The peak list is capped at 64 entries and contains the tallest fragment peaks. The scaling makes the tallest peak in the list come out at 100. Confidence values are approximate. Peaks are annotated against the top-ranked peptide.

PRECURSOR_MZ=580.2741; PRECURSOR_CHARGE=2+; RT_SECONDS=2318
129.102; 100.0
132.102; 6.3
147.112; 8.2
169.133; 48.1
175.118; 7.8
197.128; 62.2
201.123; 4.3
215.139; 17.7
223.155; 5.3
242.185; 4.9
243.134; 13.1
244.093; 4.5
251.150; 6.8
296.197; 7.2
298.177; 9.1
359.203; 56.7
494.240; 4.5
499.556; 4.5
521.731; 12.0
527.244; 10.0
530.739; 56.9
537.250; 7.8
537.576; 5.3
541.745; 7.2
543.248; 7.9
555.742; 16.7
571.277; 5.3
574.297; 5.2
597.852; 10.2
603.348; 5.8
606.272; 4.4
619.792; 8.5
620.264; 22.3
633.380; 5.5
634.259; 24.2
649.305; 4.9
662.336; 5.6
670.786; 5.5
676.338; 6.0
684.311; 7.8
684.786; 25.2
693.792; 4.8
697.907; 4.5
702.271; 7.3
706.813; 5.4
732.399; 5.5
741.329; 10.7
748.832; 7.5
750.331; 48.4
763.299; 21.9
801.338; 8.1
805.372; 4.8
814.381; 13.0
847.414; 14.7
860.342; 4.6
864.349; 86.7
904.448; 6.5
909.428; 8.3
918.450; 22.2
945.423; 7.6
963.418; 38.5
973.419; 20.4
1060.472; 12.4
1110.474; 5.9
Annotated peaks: 175.118 = y1 +R, 359.203 = y3 +PS, 634.259 = y6 +GCD, 763.299 = y7 +E, 864.349 = y8 +T, 963.418 = y9 +V, 1060.472 = y10 +P, 530.739 = y10++, 197.128 = b2 +VP, 296.197 = b3 +V, 801.338 = b8, 521.731 = y10-H2O++, 169.133 = a2, 201.123 = internal VT, 298.177 = internal PVT
Best candidate: VPVTEGCDPSR
How sure: very high
Modified residues: none; Molecular formula: C47H78N14O18S; Calculated monoisotopic mass: 1158.5339 Da; Mass error: -0.2 ppm; Intensity explained: 45%; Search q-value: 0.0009; Measured neutral mass: 1158.534 Da

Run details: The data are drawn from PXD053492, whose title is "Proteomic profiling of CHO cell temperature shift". Derived from Cricetulus griseus. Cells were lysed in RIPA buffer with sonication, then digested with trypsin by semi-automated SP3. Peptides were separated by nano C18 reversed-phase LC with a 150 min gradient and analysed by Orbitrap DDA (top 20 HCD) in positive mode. Sample conditions: strain: CHO-K1 (monoclonal antibody producing); material: cells; medium: SFM-II; treatment: 37 °C (no shift). The digest was prepared with trypsin. Fragmentation: HCD; instrument: Orbitrap Eclipse.